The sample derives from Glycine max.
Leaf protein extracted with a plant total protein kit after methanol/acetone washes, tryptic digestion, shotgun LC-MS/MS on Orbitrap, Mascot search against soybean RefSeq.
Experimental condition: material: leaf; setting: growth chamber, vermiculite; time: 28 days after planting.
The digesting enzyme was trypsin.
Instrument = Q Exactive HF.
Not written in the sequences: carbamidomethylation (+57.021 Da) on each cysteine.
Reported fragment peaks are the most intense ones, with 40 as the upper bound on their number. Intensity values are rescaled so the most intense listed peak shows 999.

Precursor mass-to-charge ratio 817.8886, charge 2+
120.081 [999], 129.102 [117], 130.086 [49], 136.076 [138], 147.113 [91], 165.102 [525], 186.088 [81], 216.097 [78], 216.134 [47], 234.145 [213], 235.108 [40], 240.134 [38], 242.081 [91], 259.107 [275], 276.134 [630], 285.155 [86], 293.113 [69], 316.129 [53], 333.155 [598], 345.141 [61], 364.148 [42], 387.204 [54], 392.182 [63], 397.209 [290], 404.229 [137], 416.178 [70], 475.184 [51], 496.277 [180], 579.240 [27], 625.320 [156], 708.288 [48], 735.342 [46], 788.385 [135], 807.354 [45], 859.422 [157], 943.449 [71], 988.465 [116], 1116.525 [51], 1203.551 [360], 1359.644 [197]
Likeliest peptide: FQGVSQEAYEVYSK (99%)
Modifications: none | Elemental formula: C74H107N17O25 | Calculated mass: 1633.7624 Da | Precursor mass error: +0.1 ppm | Matched intensity: 83% | Backbone bonds with an ion: 12 of 13
Identified fragments:
m/z 120.081: imm. F
m/z 129.102: y1-H2O
m/z 130.086: y1-NH3
m/z 136.076: imm. Y
m/z 147.113: y1
m/z 186.088: internal-QG
m/z 216.097: internal-SQ
m/z 216.134: y2-H2O
m/z 234.145: y2
m/z 235.108: internal-AY
m/z 259.107: b2-NH3
m/z 276.134: b2
m/z 285.155: internal-QGV
m/z 293.113: internal-YE
m/z 316.129: b3-NH3
m/z 333.155: b3
m/z 345.141: internal-SQE
m/z 364.148: internal-EAY
m/z 392.182: internal-YEV
m/z 397.209: y3
m/z 416.178: internal-SQEA
m/z 496.277: y4
m/z 625.320: y5
m/z 735.342: y13-H2O++
m/z 788.385: y6
m/z 859.422: y7
m/z 988.465: y8
m/z 1116.525: y9
m/z 1203.551: y10
m/z 1359.644: y12